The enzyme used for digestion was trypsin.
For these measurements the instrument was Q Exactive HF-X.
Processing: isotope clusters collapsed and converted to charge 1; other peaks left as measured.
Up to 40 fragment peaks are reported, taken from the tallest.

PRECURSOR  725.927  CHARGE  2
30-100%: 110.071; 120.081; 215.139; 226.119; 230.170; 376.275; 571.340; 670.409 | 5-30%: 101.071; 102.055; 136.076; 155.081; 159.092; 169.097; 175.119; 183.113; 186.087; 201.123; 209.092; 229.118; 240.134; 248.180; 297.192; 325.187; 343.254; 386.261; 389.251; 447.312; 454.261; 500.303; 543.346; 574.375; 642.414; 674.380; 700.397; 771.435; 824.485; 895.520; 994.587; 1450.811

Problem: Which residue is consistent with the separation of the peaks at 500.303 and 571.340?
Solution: For a gap of 71.037, the match is alanine (A), with residue mass 71.037.

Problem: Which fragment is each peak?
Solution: 215.14 [y2+ +PV] | 386.26 [b2+ +(tmt)-GV] | 500.30 [b4+ +GG] | 571.34 [b5+ +A] | 670.41 [b6+ +V] | 824.49 [b8+ +PG] | 895.52 [b9+ +A] | 994.59 [b10+ +V] | 543.35 [a5+] | 642.41 [a6+] | 186.09 [internal GGA] | 226.12 [internal PGA] | 325.19 [internal GAVP] | 102.06 [imm. E] | 230.17 [cleaved tag]

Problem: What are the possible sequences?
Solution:
1. (tmt)-GVGGAVPGAVLEPV (confident)

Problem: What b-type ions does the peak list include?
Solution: b2, b4, b5, b6, b8, b9 and b10.

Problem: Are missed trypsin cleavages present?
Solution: None.